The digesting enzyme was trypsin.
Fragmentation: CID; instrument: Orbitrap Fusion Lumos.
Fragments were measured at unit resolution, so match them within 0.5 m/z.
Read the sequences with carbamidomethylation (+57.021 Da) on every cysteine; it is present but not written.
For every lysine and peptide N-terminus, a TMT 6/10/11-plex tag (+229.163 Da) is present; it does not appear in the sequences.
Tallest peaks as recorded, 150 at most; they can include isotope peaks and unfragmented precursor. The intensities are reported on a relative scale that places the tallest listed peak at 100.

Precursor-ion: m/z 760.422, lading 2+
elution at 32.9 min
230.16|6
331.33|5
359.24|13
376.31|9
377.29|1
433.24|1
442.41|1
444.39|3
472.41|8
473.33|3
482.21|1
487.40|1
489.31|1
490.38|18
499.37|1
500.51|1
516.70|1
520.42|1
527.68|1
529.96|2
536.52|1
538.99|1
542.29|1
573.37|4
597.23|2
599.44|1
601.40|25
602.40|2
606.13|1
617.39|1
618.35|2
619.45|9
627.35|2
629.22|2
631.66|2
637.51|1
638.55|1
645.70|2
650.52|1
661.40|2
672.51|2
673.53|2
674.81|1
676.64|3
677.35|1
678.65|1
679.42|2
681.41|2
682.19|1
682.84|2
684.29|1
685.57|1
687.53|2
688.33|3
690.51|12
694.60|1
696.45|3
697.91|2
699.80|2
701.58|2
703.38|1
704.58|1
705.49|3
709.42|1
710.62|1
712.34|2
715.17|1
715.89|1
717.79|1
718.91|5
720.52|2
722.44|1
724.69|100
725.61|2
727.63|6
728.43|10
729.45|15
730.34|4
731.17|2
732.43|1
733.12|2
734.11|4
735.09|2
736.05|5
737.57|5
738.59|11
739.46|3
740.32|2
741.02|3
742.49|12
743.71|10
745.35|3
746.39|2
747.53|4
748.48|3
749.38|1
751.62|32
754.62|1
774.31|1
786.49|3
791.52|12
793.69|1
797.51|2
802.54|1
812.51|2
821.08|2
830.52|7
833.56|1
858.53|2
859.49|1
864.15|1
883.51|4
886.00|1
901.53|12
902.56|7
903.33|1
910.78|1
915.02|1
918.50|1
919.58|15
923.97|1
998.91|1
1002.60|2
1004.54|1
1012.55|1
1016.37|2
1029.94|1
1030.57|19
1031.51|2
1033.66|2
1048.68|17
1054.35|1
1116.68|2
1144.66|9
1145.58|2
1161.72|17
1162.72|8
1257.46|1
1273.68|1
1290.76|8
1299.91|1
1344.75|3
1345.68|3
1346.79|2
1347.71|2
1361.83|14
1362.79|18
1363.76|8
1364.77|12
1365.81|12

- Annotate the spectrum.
  y1: 376.31
y2: 490.38
y3: 619.45
y4: 690.51
y5: 791.52
y6: 919.58
y7: 1048.68
y8: 1161.72
b1: 359.24
b3: 601.40
b4: 729.45
b5: 830.52
b6: 901.53
b7: 1030.57
b8: 1144.66
b5-H2O: 812.51
b6-H2O: 883.51
a1: 331.33
a2: 444.39
a3: 573.37
a7: 1002.60
prec-H2O++: 751.62
y1 isotope: 377.29
b4 isotope: 730.34
b7 isotope: 1031.51
b8 isotope: 1145.58
y8 isotope: 1162.72

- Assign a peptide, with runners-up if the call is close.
  1) ELEQTAENK - 99%

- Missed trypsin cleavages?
  Missed sites: 0.

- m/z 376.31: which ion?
  The identity of the m/z 376.31 peak is y1: the last residue (K), charge 1+.

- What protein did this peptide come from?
  Synergin gamma (SYNRG, Q9UMZ2), residues 544 to 552.

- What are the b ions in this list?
  b1, b3, b4, b5, b6, b7 and b8.